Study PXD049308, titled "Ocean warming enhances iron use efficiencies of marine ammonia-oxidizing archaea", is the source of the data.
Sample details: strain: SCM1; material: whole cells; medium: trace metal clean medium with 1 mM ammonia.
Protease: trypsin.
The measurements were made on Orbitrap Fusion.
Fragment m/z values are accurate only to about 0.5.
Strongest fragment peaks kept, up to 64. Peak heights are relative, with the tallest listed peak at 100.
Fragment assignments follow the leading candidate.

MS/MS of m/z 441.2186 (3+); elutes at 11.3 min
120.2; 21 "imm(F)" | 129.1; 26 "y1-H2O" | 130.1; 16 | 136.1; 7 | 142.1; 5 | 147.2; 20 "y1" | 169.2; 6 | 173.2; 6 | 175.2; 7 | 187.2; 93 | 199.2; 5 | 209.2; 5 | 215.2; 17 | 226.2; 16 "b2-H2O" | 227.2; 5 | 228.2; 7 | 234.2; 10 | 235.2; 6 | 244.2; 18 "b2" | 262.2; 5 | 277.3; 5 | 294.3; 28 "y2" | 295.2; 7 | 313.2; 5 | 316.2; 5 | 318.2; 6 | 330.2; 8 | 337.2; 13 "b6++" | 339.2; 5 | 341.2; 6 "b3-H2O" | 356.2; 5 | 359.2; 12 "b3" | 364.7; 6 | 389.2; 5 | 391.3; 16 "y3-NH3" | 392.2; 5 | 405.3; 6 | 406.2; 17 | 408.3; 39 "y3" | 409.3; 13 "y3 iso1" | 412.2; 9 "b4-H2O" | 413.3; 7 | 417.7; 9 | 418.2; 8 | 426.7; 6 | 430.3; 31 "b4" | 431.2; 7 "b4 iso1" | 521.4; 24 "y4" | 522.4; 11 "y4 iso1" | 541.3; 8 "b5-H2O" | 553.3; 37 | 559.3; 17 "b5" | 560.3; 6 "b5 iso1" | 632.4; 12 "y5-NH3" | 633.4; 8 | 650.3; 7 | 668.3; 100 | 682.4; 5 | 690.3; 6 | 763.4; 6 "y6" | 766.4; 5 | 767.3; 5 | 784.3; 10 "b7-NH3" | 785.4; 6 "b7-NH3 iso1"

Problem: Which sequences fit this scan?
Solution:
1. KDDAENQLNFK	99%